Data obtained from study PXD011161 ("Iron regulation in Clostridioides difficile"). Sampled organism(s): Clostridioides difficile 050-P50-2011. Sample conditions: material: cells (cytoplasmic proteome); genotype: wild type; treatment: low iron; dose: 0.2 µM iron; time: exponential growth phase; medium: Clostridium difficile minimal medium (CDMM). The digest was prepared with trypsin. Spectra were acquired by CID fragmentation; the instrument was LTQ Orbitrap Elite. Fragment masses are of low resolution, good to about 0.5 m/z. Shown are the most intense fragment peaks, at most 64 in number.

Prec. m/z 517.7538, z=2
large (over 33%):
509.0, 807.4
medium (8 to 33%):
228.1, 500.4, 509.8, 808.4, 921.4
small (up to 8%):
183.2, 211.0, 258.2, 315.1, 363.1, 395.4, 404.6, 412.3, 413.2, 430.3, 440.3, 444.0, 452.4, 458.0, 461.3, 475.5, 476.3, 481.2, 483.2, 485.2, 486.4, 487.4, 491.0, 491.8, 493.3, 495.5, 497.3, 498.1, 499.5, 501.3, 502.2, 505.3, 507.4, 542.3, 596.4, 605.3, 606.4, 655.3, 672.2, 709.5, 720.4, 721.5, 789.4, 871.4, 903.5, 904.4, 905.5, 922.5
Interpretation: INSDELSEK, 50% or INSDEISEK, 50%
Neutral mass: 1033.493 Da
Marked peaks (first sequence): 363.1 = y3, 476.3 = y4, 605.3 = y5, 720.4 = y6, 807.4 = y7, 921.4 = y8, 228.1 = b2, 789.4 = y7-H2O, 904.4 = y8-NH3, 211.0 = b2-NH3, 509.0 = p-H2O++, 606.4 = y5 isotope, 721.5 = y6 isotope, 808.4 = y7 isotope, 905.5 = y8-NH3 isotope, 922.5 = y8 isotope